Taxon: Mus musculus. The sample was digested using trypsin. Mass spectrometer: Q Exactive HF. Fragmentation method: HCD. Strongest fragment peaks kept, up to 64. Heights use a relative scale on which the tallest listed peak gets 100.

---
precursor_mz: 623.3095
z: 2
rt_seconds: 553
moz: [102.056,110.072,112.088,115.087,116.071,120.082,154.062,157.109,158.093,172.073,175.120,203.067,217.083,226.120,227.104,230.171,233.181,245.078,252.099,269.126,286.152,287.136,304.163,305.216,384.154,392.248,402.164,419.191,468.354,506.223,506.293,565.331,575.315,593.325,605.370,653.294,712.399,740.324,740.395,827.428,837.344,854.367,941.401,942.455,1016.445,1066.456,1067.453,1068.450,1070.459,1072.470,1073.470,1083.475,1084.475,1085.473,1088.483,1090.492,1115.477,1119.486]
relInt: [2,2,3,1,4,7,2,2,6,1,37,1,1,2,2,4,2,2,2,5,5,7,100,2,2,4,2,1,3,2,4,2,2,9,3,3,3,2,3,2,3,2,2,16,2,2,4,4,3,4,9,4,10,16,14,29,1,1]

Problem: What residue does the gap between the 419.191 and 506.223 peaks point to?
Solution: Gap of 87.032 observed, consistent with residue mass 87.032 for serine (S).

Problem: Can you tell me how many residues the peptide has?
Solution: Length: 8 residues.

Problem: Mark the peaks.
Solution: 102.056 = imm E, 112.088 = imm R-17, 120.082 = imm F, 157.109 = y1-18, 158.093 = y1-17, 175.120 = y1, 203.067 = internal SD, 217.083 = internal DE-28, 245.078 = internal DE, 286.152 = y2-18, 287.136 = y2-17, 304.163 = y2, 305.216 = tag ion, 392.248 = b1, 402.164 = y3-17, 419.191 = y3, 506.223 = y4, 506.293 = b2, 565.331 = a3, 575.315 = b3-18, 593.325 = b3, 653.294 = y5, 712.399 = a4, 740.324 = y6, 740.395 = b4, 827.428 = b5, 837.344 = y7-17, 854.367 = y7, 942.455 = b6

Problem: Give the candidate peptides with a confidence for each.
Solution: [+304.2071]-SNSFSDER
Assignment confidence: high

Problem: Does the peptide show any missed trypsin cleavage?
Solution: Count: 0.

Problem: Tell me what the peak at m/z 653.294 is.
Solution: m/z 653.294 is identified as y5, representing the last 5 residues (FSDER), charge 1+.

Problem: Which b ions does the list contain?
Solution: b1, b2, b3, b4, b5 and b6.